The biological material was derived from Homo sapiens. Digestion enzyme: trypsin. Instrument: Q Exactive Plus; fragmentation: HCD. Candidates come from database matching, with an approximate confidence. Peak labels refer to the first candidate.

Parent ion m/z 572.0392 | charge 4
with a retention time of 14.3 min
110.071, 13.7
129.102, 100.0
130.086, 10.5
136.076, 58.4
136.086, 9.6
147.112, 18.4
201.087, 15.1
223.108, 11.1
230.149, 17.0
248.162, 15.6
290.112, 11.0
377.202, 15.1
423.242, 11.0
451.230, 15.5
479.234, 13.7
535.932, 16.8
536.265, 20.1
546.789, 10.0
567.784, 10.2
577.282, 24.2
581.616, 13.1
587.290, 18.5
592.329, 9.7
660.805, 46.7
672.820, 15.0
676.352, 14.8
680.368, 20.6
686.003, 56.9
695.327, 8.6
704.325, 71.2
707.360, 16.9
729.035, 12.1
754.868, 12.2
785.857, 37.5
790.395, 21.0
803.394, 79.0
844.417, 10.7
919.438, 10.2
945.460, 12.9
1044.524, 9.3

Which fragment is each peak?
  147.112 y1 +K
  377.202 y3 +TE
  577.282 y5 +AE
  676.352 y6 +V
  790.395 y7 +N
  919.438 y8 +E
  754.868 y13^2+
  803.394 y14^2+ +P
  535.932 y14^3+
  581.616 y15^3+ +H
  686.003 y18^3+ +AEI
  230.149 b2 +TK
  680.368 b6
  129.102 y1-18
  130.086 y1-17
  672.820 y12-17^2+
  567.784 precursor-17^4+
  201.087 int. AE
  451.230 int. AEIH
  110.071 H immonium
  536.265 y14^3+ M+1

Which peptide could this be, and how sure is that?
TKAEIHPFQGEKENVAETEK
Certainty: 0.99

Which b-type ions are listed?
b2 and b6.